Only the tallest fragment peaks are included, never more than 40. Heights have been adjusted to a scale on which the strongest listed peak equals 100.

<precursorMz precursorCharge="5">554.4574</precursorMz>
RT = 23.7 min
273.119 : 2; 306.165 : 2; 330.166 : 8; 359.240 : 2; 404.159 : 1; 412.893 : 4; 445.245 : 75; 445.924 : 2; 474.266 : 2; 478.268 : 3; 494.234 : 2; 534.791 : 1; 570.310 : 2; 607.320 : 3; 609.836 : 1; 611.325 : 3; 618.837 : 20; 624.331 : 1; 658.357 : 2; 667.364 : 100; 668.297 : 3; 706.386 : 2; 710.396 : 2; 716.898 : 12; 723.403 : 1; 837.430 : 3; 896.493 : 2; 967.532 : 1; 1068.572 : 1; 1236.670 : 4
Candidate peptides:
1. DVIIQYESDADALPMEHEDEHRR (confidence 0.60)
Marked peaks:
  668.30 y10++
Probably mixed in: TEVPPATASVVHDLAR, 3+, precursor 554.96. Ions: b3 330.17, y3 359.24, y4 474.27, y5 611.33, y6 710.40, y8 896.49, y9 967.53, y12 1236.67

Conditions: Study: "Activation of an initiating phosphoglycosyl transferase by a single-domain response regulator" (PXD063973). The sample material stems from Myxococcus xanthus DK 1622. Cleavage enzyme: trypsin. Instrument and fragmentation method: Orbitrap Exploris 480, HCD.